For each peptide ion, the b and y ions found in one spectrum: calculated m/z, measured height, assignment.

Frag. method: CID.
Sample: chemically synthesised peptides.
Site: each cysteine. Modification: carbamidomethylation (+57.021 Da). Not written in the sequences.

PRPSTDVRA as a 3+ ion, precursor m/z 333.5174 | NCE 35
-----
219.627 : 4.1 b4^2
230.629 : 5.4 y4^2
246.156 : 9.5 y2
254.161 : 32.4 b2
270.150 : 20.3 b5^2
281.153 : 6.8 y5^2
324.669 : 2.7 y6^2
327.664 : 100.0 b6^2
345.224 : 45.9 y3
373.196 : 39.2 y7^2
438.246 : 6.8 b4
451.246 : 12.2 y8^2
455.249 : 2.7 b8^2
460.251 : 36.5 y4
539.294 : 4.1 b5
561.299 : 4.1 y5
648.331 : 1.4 y6
654.321 : 1.4 b6
-----

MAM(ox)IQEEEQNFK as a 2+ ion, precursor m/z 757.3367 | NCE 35
-----
294.181 : 9.1 y2
350.120 : 36.4 b3
397.688 : 2.3 y6^2
408.224 : 29.5 y3
462.209 : 3.4 y7^2
463.204 : 27.3 b4
526.238 : 9.1 y8^2
536.283 : 30.7 y4
582.780 : 2.3 y9^2
591.263 : 36.4 b5
656.298 : 78.4 y10^2
665.325 : 43.2 y5
691.816 : 10.2 y11^2
720.305 : 38.6 b6
794.368 : 51.1 y6
849.348 : 25.0 b7
923.411 : 100.0 y7
978.391 : 25.0 b8
1051.469 : 86.4 y8
1106.449 : 30.7 b9
1164.553 : 48.9 y9
1220.492 : 18.2 b10
1311.589 : 5.7 y10
1367.561 : 22.7 b11
-----

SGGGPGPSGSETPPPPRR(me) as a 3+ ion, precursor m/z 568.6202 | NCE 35
-----
259.104 : 6.0 b4
318.701 : 2.0 y5^2
356.156 : 1.0 b5
367.227 : 7.0 y6^2
413.178 : 3.0 b6
417.751 : 7.0 y7^2
482.272 : 100.0 y8^2
525.788 : 2.0 y9^2
539.341 : 9.0 y4
554.299 : 9.0 y10^2
597.815 : 3.0 y11^2
636.394 : 1.0 y5
646.341 : 37.0 y12^2
674.852 : 19.0 y13^2
723.378 : 66.0 y14^2
751.889 : 9.0 y15^2
780.400 : 18.0 y16^2
808.911 : 3.0 y17^2
-----

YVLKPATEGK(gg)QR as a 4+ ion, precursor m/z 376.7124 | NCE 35
-----
175.119 : 2.0 y1
244.465 : 1.0 y5^3
263.139 : 18.0 b2
273.161 : 2.0 y3^2
301.672 : 5.0 y4^2
303.178 : 5.0 y2
334.177 : 2.0 y8^3
401.224 : 3.0 b10^3
414.570 : 100.0 y10^3
416.717 : 2.0 y6^2
443.910 : 7.0 b11^3
447.593 : 18.0 y11^3
500.762 : 43.0 y8^2
564.810 : 5.0 y9^2
602.337 : 2.0 y4
-----

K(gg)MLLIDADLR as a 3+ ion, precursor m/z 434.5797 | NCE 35
-----
175.119 : 3.0 y1
237.637 : 5.0 y4^2
288.203 : 19.0 y2
295.151 : 42.0 y5^2
300.681 : 9.0 b4^2
351.693 : 32.0 y6^2
357.223 : 42.0 b5^2
374.186 : 6.0 b2
403.230 : 42.0 y3
408.235 : 5.0 y7^2
414.736 : 64.0 b6^2
450.255 : 12.0 b7^2
464.777 : 3.0 y8^2
474.267 : 45.0 y4
487.270 : 9.0 b3
507.768 : 7.0 b8^2
530.297 : 26.0 y9^2
564.310 : 2.0 b9^2
589.294 : 100.0 y5
600.354 : 85.0 b4
702.378 : 7.0 y6
713.438 : 29.0 b5
828.465 : 4.0 b6
-----